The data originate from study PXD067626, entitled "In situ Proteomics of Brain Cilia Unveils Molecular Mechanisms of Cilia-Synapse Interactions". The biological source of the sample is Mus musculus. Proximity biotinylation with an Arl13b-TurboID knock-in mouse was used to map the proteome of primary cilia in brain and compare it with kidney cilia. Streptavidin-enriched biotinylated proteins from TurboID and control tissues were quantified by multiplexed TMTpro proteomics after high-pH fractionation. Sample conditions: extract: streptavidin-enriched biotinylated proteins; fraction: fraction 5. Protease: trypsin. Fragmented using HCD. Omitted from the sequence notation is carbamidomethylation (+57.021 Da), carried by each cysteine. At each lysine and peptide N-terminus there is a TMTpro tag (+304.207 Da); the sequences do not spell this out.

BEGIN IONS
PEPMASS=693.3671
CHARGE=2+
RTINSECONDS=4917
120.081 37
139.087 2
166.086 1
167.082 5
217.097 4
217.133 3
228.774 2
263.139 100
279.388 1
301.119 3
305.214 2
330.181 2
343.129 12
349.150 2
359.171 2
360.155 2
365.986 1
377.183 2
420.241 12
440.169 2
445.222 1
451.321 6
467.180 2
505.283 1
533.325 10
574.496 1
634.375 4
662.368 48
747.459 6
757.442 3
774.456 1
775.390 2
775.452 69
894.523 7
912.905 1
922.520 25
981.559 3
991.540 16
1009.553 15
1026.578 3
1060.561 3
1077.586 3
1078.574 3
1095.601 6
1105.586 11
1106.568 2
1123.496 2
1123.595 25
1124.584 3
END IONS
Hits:
#1 DLELFSNPF [very high]
Elemental formula: C59[13C]7H97N11[15N]2O19
Theoretical neutral mass: 1384.7199 Da
Precursor mass error: -0.2 ppm
Share of listed intensity explained: 85%
Cleavages seen: 8 of 8
From protein: EPM2A-interacting protein 1 (Epm2aip1, Q8VEH5)
Residues: 485-493
Observed mass: 1384.720 Da
Cleavage: one end was not made by the enzyme
Order taken from the database: none
What each peak is:
166.09 y1+
263.14 y2+
377.18 y3+
420.24 b1+
533.33 b2+
662.37 b3+
775.45 b4+
922.52 b5+
1009.55 b6+
1123.60 b7+
359.17 y3-H2O+
360.16 y3-NH3+
757.44 b4-H2O+
991.54 b6-H2O+
1105.59 b7-H2O+
1106.57 b7-NH3+
634.38 a3+
747.46 a4+
894.52 a5+
981.56 a6+
1095.60 a7+
349.15 int(FSN)
120.08 immonium F
305.21 whole tag